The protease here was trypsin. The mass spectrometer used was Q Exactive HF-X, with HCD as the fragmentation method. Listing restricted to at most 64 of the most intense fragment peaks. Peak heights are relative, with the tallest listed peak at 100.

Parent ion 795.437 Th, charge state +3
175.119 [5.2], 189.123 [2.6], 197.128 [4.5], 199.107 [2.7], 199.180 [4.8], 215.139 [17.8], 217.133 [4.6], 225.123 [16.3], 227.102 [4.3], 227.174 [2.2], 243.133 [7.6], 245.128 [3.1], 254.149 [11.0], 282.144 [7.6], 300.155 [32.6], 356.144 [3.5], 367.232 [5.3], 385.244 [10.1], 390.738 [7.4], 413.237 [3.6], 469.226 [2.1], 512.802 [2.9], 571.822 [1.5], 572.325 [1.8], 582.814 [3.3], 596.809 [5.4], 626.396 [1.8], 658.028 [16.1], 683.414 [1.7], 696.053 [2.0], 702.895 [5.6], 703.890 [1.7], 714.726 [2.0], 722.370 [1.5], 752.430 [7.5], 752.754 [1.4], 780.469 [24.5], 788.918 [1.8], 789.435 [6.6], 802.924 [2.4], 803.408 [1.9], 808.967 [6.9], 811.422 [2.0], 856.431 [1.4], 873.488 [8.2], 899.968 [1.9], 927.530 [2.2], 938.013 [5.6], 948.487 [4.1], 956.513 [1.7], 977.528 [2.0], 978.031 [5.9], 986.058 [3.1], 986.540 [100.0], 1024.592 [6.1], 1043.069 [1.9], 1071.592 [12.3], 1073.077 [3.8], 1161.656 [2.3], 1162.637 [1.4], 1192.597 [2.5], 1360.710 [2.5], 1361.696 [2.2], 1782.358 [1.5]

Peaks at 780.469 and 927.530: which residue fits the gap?
Difference 147.061, in line with phenylalanine (F) (residue mass 147.068).

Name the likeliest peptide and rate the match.
1. ELGLPEELVSRHPFPGPGLAIR (confidence 99%)

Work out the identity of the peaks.
ion	m/z
y1	175.119
int PE-CO	199.107
a2	215.139
int PF-CO	217.133
b2-H2O	225.123
int PE	227.102
b2	243.133
int PF	245.128
b3-H2O	282.144
b3	300.155
int PEE	356.144
a4	385.244
y8++	390.738
b4	413.237
int LPEE	469.226
y10++	512.802
y6	626.396
y7	683.414
y13++	702.895
y20+++	714.726
y14++	752.430
y8	780.469
precursor-H2O+++	789.435
b14++	802.924
y15++	808.967
y16++	873.488
y9	927.530
y17++	938.013
b18-NH3++	948.487
y18-H2O++	977.528
y18-NH3++	978.031
y18++	986.540
y10	1024.592
y19++	1043.069
y20++	1071.592
y11	1161.656
b12	1360.710